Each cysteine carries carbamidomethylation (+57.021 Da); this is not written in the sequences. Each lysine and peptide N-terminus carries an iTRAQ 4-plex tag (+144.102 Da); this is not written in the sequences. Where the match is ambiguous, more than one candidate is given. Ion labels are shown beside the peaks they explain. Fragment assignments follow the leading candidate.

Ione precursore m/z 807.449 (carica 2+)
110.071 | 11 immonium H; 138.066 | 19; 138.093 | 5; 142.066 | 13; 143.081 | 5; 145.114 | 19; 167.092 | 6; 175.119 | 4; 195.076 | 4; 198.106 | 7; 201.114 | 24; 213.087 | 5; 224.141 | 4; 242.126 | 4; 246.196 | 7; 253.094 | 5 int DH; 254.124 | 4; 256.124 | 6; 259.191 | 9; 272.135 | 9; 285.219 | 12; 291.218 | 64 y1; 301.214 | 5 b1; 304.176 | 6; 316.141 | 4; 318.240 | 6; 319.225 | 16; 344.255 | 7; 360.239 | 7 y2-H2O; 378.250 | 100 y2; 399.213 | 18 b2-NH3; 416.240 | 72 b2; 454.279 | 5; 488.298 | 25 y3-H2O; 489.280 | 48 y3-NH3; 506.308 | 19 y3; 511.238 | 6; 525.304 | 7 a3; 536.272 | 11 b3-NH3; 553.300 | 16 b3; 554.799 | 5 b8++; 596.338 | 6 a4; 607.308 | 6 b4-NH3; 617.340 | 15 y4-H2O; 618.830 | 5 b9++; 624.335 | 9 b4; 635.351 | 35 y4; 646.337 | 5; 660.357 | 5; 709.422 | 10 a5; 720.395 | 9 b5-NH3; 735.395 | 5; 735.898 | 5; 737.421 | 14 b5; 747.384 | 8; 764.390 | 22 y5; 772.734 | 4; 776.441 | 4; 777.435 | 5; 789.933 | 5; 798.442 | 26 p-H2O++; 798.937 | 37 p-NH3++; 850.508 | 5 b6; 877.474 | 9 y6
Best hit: RDHALLEEQSK
Probability: 0.99
Chemical formula: C63[13C]6H116N20[15N]2O22
Calculated monoisotopic mass: 1612.8777 Da
Bond coverage: 10 of 10
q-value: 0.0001
Organism: Homo sapiens
Order not fixed by the main ion series: none

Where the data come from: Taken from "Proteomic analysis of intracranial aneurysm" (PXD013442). This sample is of Homo sapiens origin. Experimental condition: material: brain vessel tissue; groups in itraq mix: control and three intracranial aneurysm subgroups (pooled). Digestion protease: trypsin. Fragmentation by HCD; spectra measured on LTQ Orbitrap.